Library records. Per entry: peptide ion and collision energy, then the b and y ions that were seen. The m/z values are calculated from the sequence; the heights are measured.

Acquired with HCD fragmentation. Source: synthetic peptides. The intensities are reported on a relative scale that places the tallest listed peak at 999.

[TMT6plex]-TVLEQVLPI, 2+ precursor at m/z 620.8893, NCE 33
229.15: 999 y2
331.22: 10 b1
342.24: 50 y3
430.29: 60 b2
543.37: 120 b3
672.41: 130 b4
800.47: 490 b5
899.54: 509 b6
1012.62: 330 b7

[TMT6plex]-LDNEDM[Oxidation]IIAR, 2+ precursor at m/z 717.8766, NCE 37
175.12: 689 y1
246.16: 130 y2
343.25: 220 b1
359.24: 80 y3
458.28: 569 b2
472.32: 110 y4
572.32: 160 b3
619.36: 60 y5
701.37: 240 b4
816.39: 999 b5
963.43: 190 b6
977.47: 40 y8
1076.51: 70 b7
1092.50: 20 y9
1189.60: 20 b8
1260.63: 30 b9

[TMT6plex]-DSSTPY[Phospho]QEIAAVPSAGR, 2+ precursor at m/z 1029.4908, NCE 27
175.12: 60 y1
232.14: 70 y2
303.18: 40 y3
345.20: 270 b1
390.21: 20 y4
432.23: 100 b2
487.26: 999 y5
519.26: 150 b3
586.33: 170 y6
620.31: 539 b4
657.37: 110 y7
719.84: 20 y13^2+
728.40: 150 y8
841.49: 70 y9
960.39: 30 b6
970.53: 30 y10
1088.45: 20 b7
1098.59: 20 y11
1217.49: 50 b8
1330.58: 70 b9
1401.61: 60 b10
1438.67: 320 y13
1472.65: 100 b11
1539.72: 80 y14
1571.72: 310 b12
1626.75: 30 y15
1713.78: 70 y16